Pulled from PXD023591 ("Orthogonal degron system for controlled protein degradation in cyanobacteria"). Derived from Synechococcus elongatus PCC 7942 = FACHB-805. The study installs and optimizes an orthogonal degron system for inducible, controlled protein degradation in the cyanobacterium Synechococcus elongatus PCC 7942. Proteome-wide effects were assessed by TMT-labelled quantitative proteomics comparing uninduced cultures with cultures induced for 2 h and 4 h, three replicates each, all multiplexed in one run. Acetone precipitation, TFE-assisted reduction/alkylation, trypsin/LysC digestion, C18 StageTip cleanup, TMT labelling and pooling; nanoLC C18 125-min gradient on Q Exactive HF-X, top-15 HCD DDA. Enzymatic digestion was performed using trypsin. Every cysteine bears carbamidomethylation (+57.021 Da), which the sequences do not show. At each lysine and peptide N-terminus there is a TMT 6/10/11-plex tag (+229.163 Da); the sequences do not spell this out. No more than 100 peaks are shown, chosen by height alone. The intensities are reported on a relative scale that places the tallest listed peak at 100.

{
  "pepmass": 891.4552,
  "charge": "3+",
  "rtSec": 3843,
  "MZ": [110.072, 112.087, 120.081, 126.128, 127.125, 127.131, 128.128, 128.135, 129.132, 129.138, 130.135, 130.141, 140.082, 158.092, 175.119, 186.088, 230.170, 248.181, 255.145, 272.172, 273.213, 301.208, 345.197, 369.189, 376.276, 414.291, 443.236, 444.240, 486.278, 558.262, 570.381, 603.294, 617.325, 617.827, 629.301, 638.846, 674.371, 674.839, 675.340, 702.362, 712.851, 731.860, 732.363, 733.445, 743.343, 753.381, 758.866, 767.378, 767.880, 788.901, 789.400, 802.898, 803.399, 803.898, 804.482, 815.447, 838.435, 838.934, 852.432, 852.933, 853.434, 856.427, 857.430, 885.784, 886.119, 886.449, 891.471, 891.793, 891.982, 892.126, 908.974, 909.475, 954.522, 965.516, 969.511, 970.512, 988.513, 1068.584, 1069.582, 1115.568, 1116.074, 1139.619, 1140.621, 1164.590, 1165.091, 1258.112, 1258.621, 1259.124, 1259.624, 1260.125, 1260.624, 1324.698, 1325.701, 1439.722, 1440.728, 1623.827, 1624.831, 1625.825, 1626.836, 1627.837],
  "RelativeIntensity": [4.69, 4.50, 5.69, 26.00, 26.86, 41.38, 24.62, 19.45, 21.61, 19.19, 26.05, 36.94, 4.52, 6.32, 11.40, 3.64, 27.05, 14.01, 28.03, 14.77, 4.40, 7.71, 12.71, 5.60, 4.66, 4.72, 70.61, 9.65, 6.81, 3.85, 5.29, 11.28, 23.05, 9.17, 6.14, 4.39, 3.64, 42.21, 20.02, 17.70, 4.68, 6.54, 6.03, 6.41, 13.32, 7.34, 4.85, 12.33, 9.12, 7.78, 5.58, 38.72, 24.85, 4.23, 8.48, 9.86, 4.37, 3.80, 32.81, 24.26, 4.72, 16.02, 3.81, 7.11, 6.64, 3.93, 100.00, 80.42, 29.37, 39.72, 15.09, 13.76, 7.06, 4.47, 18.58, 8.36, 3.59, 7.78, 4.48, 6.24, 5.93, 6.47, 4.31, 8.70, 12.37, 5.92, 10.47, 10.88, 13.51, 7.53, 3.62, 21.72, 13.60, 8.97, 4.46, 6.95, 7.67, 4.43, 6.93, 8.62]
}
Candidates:
#1 DSGNVIRFDDNAAVIINADGNPR | 99%
Molecular formula: C110[13C]4H183N34[15N]O39
Calculated mass: 2671.3517 Da
Precursor error: -3.0 ppm
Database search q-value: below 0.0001
Source protein: Large ribosomal subunit protein uL14 (rplN, Q31L17)
Protein positions: 71-93
Species: Synechococcus elongatus
Neutral mass: 2671.344 Da
Stretches of unproven order: S2-N4, F8-D9, G20-N21
Fragment assignments: [(443.236, "y4"), (674.839, "b10++"), (127.131, "reporter"), (802.898, "b13++"), (130.141, "reporter"), (852.432, "b14++"), (255.145, "y2-NH3"), (230.170, "whole tag"), (127.125, "reporter"), (130.135, "reporter"), (126.128, "reporter"), (803.399, "b13++ M+1"), (128.128, "reporter"), (852.933, "b14++ M+1"), (617.325, "b9++"), (1324.698, "y13"), (129.132, "reporter"), (675.340, "b10++ M+1"), (128.135, "reporter"), (129.138, "reporter"), (969.511, "y9"), (702.362, "b5"), (856.427, "y8"), (908.974, "b15++"), (272.172, "y2"), (909.475, "b15++ M+1"), (1325.701, "y13 M+1"), (743.343, "y7"), (345.197, "b1"), (1165.091, "y22++ M+1"), (767.378, "b12++"), (175.119, "y1"), (603.294, "b4"), (815.447, "b6"), (444.240, "y4 M+1"), (617.827, "b9++ M+1"), (767.880, "b12++ M+1"), (1439.722, "y14"), (1164.590, "y22++"), (970.512, "y9 M+1"), (1068.584, "y10"), (885.784, "precursor-NH3+++"), (954.522, "b7-NH3"), (486.278, "b7++"), (886.119, "precursor-NH3+++ M+1"), (731.860, "b11++"), (1139.619, "y11"), (158.092, "y1-NH3"), (1115.568, "b19++"), (629.301, "y6"), (732.363, "b11++ M+1"), (1116.074, "b19++ M+1"), (120.081, "immonium F"), (369.189, "y3-NH3"), (758.866, "b12-NH3++"), (853.434, "b14++ M+2"), (112.087, "immonium R-NH3"), (1069.582, "y10 M+1"), (965.516, "b16++"), (1440.728, "y14 M+1"), (1140.621, "y11 M+1"), (803.898, "b13++ M+2"), (886.449, "precursor-NH3+++ M+2"), (558.262, "y5"), (857.430, "y8 M+1"), (186.088, "internal NA"), (674.371, "a5")]